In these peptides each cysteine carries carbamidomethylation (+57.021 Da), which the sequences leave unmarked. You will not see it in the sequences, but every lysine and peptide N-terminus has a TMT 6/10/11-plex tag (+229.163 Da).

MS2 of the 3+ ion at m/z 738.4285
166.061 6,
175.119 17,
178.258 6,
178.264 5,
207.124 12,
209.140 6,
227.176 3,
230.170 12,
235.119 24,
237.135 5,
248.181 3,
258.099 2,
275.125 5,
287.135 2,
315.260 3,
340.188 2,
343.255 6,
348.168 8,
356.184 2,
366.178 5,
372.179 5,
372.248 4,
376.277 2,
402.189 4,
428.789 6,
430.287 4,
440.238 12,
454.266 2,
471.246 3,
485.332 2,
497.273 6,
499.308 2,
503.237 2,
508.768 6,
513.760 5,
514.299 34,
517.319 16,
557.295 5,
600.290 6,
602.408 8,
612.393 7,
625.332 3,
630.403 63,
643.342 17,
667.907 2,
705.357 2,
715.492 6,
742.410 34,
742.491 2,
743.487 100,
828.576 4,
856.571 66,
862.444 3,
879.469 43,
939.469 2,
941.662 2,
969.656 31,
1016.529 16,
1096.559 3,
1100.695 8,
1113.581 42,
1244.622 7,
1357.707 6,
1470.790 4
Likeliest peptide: LSSLIILMPHHVEPLER
Reliability: very high
Other candidates: none found
Modifications: only the fixed ones
Calculated monoisotopic mass: 2212.2605 Da
Precursor error: +1.4 ppm
Intensity explained: 92%
Backbone bonds with an ion: 14 of 16
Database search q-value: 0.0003
Precursor neutral mass: 2212.264 Da
Order taken from the database: P14-E16
Explained peaks: y1 = 175.119, int. PH-CO = 207.124, int. HV-CO = 209.140, int. LI = 227.176, cleaved tag = 230.170, int. PH = 235.119, int. HV = 237.135, int. HH = 275.125, y2-NH3 = 287.135, a1 = 315.260, int. EPL = 340.188, b1 = 343.255, int. HVE-H2O = 348.168, int. HVE = 366.178, int. PHH = 372.179, b2 = 430.287, y7^2 = 440.238, int. PHHV = 471.246, y4-NH3 = 497.273, b3-H2O = 499.308, int. HHVE = 503.237, y8^2 = 508.768, y4 = 514.299, b3 = 517.319, y9^2 = 557.295, int. PHHVE = 600.290, a4 = 602.408, b4-H2O = 612.393, y5-H2O = 625.332, b4 = 630.403, y5 = 643.342, b10^2 = 667.907, a5 = 715.492, y6 = 742.410, b5 = 743.487, a6 = 828.576, b6 = 856.571, y7-NH3 = 862.444, y7 = 879.469, a7 = 941.662, b7 = 969.656, y8 = 1016.529, y9-NH3 = 1096.559, b8 = 1100.695, y9 = 1113.581, y10 = 1244.622, y11 = 1357.707, y12 = 1470.790

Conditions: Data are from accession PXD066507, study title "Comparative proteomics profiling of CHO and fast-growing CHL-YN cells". The biological source of the sample is Cricetulus griseus. The peptides result from digestion with trypsin. Mass spectrometer: Orbitrap Fusion Lumos. Fragmentation method: HCD.